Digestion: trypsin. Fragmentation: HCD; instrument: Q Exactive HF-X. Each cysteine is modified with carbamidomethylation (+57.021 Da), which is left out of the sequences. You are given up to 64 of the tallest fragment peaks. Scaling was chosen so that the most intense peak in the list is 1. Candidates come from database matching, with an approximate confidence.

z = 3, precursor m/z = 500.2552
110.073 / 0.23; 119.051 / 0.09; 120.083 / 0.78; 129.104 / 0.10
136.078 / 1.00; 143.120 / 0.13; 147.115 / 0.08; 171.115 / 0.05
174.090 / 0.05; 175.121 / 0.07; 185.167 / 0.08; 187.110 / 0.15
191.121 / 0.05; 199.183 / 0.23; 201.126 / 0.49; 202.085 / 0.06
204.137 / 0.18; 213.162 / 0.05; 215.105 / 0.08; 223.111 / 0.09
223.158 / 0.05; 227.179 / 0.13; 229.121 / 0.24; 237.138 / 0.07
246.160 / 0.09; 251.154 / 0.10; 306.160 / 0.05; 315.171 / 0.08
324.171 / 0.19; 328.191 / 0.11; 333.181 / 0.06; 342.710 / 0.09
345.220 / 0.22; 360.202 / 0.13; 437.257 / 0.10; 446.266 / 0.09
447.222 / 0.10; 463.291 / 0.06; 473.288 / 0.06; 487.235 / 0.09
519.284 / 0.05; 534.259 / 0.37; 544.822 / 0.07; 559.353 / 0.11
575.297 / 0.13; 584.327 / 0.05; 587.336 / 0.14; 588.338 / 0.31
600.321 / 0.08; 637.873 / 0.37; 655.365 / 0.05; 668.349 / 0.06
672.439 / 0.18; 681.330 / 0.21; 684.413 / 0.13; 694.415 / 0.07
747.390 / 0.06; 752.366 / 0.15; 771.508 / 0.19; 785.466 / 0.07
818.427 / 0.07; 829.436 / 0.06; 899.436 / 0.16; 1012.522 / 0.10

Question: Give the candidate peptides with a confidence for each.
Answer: YSVHLFAFSNEGK
P(correct): 99%

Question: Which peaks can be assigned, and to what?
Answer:
* 147.115 = y1
* 204.137 = y2
* 333.181 = y3
* 447.222 = y4
* 534.259 = y5
* 681.330 = y6
* 752.366 = y7
* 899.436 = y8
* 1012.522 = y9
* 575.297 = y10++
* 668.349 = y12++
* 487.235 = b4
* 600.321 = b5
* 747.390 = b6
* 818.427 = b7
* 129.104 = y1-H2O
* 187.110 = y2-NH3
* 315.171 = y3-H2O
* 223.111 = a2
* 174.090 = int SN-CO
* 202.085 = int SN
* 223.158 = int HL-CO
* 237.138 = int VH
* 251.154 = int HL
* 306.160 = int SVH-H2O
* 324.171 = int SVH
* 437.257 = int SVHL
* 110.073 = imm H
* 120.083 = imm F
* 136.078 = imm Y

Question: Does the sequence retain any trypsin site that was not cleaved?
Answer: Count: 0.

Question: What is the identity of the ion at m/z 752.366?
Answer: m/z 752.366: y7, the last 7 residues (AFSNEGK), charge 1+.

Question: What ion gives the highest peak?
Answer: The ion imm Y accounts for m/z 136.078: the immonium ion of tyrosine.

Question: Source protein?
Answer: D-alanine--D-alanine ligase (ddl, A0AAW9K9A8, Carnobacterium maltaromaticum), residues 37 to 49.